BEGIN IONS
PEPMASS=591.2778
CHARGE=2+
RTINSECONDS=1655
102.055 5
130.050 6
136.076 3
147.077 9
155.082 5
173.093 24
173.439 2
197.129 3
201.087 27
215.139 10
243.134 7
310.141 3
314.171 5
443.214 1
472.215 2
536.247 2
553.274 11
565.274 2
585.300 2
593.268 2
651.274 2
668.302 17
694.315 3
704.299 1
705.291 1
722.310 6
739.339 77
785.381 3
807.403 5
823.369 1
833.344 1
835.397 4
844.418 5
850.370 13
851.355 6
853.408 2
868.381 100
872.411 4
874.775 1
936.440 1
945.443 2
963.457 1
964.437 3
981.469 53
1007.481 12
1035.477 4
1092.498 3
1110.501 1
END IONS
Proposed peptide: AEIEADRSYQ
Chance of being right: 0.99
Mods: none | Molecular formula: C49H76N14O20 | Calculated mass: 1180.5360 Da | Intensity explained: 92% | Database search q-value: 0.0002 | From protein: Laminin subunit gamma-2 (LAMC2, Q13753) | Protein's organism: Homo sapiens | Neutral mass: 1180.541 Da
Assigned peaks:
102.055: imm(E)
130.050: y1-NH3
136.076: imm(Y)
147.077: y1
173.093: a2
201.087: b2
215.139: int. EI-CO
243.134: int. EI
310.141: y2
314.171: b3
443.214: b4
472.215: int. EADR
536.247: y4-NH3
553.274: y4
651.274: y5-NH3
668.302: y5
722.310: y6-NH3
739.339: y6
785.381: b7
844.418: a8
850.370: y7-H2O
851.355: y7-NH3
868.381: y7
872.411: b8
963.457: y8-H2O
964.437: y8-NH3
981.469: y8
1007.481: a9
1035.477: b9
1092.498: y9-H2O
1110.501: y9

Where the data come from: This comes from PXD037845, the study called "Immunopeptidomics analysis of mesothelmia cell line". Sample from Homo sapiens. Undigested sample; no protease applied. Acquisition was done on Orbitrap Fusion.